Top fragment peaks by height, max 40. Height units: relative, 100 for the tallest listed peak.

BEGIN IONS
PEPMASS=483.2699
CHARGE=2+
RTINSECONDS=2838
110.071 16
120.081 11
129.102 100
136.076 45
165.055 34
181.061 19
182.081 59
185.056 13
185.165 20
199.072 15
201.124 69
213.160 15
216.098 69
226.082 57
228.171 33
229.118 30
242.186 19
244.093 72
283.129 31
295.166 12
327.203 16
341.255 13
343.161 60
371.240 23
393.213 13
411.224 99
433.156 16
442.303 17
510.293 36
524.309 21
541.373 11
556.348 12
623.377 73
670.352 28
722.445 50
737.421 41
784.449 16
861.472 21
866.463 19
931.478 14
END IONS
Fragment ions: y1+ 182.081 | y2+ 283.129 | y3+ 411.224 | y4+ 524.309 | y5+ 623.377 | y6+ 737.421 | y7+ 866.463 | b2+ 229.118 | b3+ 343.161 | y3-H2O+ 393.213 | a2+ 201.124 | internal VI-CO 185.165 | internal VI 213.160 | internal EN-CO 216.098 | internal EN-H2O 226.082 | internal IK 242.186 | internal EN 244.093 | internal NVI 327.203 | internal VIK 341.255 | internal VIKT 442.303 | immonium Y 136.076
Putative peptide: VENVIKTY
Confidence: weak, 60%
Could also be: NEVLVKTY - weak, 40%
Different peptides fit this precursor.

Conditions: Sample: Homo sapiens. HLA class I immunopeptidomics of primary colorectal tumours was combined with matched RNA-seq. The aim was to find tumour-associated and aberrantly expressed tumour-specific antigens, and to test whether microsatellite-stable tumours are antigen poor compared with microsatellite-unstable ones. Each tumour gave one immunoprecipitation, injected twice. Sample conditions: material: primary tumor tissue (large intestine); clinical group: colorectal adenocarcinoma; extract: HLA class I peptides (W6/32 immunoprecipitation). A protease was not used on the sample before the peptides were measured. Instrument: Orbitrap Ascend.